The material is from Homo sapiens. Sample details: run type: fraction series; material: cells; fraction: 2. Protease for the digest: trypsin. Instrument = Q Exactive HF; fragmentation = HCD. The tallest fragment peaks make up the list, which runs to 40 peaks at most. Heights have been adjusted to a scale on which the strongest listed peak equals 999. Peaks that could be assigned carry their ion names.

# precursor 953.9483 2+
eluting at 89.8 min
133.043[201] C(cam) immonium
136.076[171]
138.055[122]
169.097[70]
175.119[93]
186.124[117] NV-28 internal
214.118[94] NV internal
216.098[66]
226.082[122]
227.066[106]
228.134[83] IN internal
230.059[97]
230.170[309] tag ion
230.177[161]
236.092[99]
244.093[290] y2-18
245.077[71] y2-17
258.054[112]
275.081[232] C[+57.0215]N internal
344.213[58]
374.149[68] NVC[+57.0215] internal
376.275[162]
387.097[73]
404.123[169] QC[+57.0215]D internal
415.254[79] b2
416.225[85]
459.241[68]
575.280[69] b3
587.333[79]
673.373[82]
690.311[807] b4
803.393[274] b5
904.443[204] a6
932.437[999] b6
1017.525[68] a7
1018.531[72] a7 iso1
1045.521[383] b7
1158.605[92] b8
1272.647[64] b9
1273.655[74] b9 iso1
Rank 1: [+229.1629]-GQC[+57.0215]DLELINVC[+57.0215]NEN, 99%
Formula: C74[13C]4H128N21[15N]O29S2; Monoisotopic mass: 1905.8764 Da; Error: +3.0 ppm; Intensity explained: 73%; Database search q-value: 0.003; Protein: Clathrin heavy chain 1 (CLTC, Q00610); Organism: Homo sapiens; Precursor neutral mass: 1905.882 Da; Peptide ends: one end was not made by the enzyme; Stretches of unproven order: G1-Q2, V10-N14